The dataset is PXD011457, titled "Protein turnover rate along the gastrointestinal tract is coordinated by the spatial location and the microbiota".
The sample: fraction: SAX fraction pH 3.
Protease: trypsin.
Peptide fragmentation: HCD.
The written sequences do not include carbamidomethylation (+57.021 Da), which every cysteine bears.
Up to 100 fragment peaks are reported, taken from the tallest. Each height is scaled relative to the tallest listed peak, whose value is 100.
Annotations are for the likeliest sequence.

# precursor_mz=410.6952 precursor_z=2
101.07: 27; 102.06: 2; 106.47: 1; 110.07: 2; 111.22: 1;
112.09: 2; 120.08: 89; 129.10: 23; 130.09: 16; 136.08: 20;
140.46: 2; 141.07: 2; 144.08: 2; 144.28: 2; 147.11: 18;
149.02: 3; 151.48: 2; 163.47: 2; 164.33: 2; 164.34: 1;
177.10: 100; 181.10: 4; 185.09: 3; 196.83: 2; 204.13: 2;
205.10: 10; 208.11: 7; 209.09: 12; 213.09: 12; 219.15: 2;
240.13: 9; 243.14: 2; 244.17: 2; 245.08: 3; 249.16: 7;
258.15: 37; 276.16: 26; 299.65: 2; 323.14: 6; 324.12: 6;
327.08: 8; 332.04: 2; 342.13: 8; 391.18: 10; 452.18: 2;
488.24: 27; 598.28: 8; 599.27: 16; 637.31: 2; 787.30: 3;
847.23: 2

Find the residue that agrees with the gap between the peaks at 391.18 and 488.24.
It works out to 97.06, which fits proline (P) (residue mass 97.05).

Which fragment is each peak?
101.07: imm. Q
102.06: imm. E
120.08: imm. F
129.10: y1-H2O+
130.09: y1-NH3+
147.11: y1+
177.10: a2+
185.09: internal PD-CO
205.10: b2+
213.09: internal PD
245.08: internal DE
258.15: y2-H2O+
276.16: y2+
299.65: y5-H2O++
324.12: internal PDE-H2O
342.13: internal PDE
391.18: y3+
488.24: y4+
598.28: y5-H2O+
599.27: y5-NH3+

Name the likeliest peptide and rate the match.
GFQPDEK - secure

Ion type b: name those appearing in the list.
b2.

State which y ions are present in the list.
y1, y2, y3 and y4.

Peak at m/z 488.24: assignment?
That's y4+ at m/z 488.24, in other words the last 4 residues (PDEK), charge 1+.